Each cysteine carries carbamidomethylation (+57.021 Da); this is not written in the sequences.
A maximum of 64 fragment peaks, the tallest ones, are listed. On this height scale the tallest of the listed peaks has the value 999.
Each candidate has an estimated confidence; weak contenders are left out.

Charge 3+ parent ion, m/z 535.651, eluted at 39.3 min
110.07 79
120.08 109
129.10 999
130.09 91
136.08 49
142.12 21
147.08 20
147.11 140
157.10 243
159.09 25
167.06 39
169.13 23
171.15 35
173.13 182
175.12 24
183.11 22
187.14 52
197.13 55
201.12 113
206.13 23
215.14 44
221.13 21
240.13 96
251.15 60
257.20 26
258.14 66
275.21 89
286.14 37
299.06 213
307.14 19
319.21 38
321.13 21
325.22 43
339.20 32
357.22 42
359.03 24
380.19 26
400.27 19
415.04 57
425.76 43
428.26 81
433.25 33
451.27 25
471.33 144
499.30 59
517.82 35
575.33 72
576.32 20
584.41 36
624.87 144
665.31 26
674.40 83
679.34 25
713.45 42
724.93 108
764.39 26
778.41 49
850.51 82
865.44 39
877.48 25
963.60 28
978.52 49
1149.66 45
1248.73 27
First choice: (+43.01)-ITVVDALHEIPVKK, 99%
Mods: carbamylation on the N-terminus | Formula: C73H125N19O21 | Monoisotopic mass: 1603.9297 Da | Intensity explained: 71% | Order taken from the database: P11-V12
Ions assigned: 147.11 [y1]; 275.21 [y2]; 471.33 [y4]; 584.41 [y5]; 713.45 [y6]; 850.51 [y7]; 425.76 [y7²⁺]; 963.60 [y8]; 517.82 [y9²⁺]; 1149.66 [y10]; 575.33 [y10²⁺]; 1248.73 [y11]; 624.87 [y11²⁺]; 674.40 [y12²⁺]; 724.93 [y13²⁺]; 157.10 [b1]; 258.14 [b2]; 130.09 [y1-NH3]; 257.20 [y2-H2O]; 240.13 [b2-H2O]; 339.20 [b3-H2O]; 129.10 [a1]; 169.13 [internal PV-CO]; 173.13 [internal TV-CO]; 183.11 [internal TV-H2O]; 197.13 [internal PV]; 201.12 [internal TV]; 251.15 [internal LH]; 286.14 [internal VDA]; 325.22 [internal PVK]; 380.19 [internal LHE]; 110.07 [imm H]

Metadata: The specimen is from Homo sapiens. Experimental condition: material: urine; clinical group: healthy; extract: protein fraction (ultrafiltration retentate, digested); fraction: fraction 6; method: LC-MS/MS, Q Exactive. Precursor fragmentation: HCD.